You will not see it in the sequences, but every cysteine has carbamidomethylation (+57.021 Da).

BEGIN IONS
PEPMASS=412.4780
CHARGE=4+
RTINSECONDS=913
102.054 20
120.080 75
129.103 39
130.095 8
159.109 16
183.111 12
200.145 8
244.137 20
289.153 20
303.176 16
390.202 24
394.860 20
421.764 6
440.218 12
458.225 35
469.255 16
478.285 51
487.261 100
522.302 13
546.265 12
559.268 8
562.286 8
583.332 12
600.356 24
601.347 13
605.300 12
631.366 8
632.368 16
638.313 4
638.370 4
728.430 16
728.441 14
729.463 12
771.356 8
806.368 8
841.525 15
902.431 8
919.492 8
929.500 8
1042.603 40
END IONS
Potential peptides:
* AKEEFSNLKLPSQR, 98%
Elemental formula: C72H119N21O23 | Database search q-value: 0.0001
Annotated peaks:
ion	m/z
immonium E	102.05
immonium F	120.08
b2-NH3	183.11
y4²⁺	244.14
y2	303.18
y3	390.20
b4-H2O	440.22
b4	458.23
y4-H2O	469.26
y8²⁺	478.29
y4	487.26
y5	600.36
b5	605.30
y6	728.44
b7	806.37
y7	841.53
b8-NH3	902.43
y9	1042.60

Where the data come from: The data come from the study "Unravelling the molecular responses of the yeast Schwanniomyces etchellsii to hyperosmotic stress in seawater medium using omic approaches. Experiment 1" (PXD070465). Sample details: organism: Schwanniomyces etchellsii; strain: CECT 11406; material: yeast cells. The protease used was trypsin. Mass spectrometer used: TripleTOF 6600+.